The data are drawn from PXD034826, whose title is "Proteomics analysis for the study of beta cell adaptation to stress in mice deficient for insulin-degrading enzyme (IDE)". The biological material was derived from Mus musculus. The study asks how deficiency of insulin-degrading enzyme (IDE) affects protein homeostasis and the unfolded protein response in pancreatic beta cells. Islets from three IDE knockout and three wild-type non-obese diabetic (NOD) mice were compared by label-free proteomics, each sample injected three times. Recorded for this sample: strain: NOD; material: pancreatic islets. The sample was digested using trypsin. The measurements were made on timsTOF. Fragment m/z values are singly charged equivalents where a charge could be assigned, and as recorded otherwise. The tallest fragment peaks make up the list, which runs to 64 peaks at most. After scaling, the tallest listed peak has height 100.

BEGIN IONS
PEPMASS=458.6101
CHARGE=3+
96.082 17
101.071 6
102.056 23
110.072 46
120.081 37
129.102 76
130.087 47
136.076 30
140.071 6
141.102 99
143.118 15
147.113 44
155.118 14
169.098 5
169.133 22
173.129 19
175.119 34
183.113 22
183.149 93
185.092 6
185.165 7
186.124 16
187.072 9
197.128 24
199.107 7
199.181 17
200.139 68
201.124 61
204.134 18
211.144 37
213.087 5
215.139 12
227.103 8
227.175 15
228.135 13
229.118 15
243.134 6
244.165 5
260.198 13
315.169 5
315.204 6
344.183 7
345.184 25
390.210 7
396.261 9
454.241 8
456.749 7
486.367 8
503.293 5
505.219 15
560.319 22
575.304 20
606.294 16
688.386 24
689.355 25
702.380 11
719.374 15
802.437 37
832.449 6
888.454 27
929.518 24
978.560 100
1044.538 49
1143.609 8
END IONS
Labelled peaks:
imm E 102.056
imm H 110.072
y(1)-18 129.102
y(1)-17 130.087
y(1) 147.113
b(1) 186.124
y(2) 260.198
b(3) 396.261
y(4) 486.367
int. PEEHLI 719.374
b(7) 888.454
y(8) 978.560
Sequence: (cam)-KPIPEEHLILK (65%); K(cam)PIPEEHLILK (25%)
Positional isomers that this scan does not fully resolve.
Source protein: Protein transport protein Sec31A (Sec31a, Q3UPL0) | Protein's organism: Mus musculus | Measured neutral mass: 1372.808 Da